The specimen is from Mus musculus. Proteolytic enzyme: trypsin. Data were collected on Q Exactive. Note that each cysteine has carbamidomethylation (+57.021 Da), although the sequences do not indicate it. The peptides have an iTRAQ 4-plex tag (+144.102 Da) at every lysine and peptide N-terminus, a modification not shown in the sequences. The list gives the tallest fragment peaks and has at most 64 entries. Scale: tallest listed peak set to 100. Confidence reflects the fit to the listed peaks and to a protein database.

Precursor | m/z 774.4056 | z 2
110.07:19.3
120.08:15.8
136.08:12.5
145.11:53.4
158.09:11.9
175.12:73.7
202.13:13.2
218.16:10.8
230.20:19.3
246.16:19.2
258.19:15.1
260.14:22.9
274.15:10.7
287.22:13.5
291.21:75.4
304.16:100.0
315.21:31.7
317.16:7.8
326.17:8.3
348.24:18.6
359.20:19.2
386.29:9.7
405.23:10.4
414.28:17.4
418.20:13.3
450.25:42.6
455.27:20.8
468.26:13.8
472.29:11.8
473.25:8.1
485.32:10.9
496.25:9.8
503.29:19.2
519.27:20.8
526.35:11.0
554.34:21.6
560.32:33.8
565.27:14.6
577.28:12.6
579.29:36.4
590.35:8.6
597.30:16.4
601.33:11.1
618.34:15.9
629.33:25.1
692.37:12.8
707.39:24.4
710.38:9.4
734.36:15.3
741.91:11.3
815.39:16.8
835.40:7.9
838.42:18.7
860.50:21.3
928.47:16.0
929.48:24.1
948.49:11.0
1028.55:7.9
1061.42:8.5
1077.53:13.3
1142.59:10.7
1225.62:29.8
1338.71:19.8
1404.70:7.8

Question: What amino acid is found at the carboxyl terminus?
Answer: Lysine, K.

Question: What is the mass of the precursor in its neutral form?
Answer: Computed: 1546.797 Da. Method: (m/z − 1.00728) × 2.

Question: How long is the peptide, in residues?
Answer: The peptide is 11 residues long.

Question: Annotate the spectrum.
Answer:
- 291.21: y1
- 145.11: whole tag
- 579.29: b4-H2O
- 560.32: y4
- 707.39: y5
- 246.16: b1
- 503.29: y3
- 838.42: y6
- 597.30: b4
- 120.08: imm F
- 468.26: a3
- 692.37: b5-H2O
- 136.08: imm Y
- 218.16: a1
- 496.25: b3
- 710.38: b5

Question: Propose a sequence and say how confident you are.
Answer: TSYTIMFGPDK
Confidence: 99%
Alternatives: none

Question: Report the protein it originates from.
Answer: Calmegin (Clgn, P52194), residues 174 to 184.

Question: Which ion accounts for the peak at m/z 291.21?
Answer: m/z 291.21 corresponds to y1, i.e. the last residue (K), charge 1+.

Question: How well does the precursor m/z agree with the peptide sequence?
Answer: Theoretical m/z = 774.4045, thus error = +1.4 ppm.

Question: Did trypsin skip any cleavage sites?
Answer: No.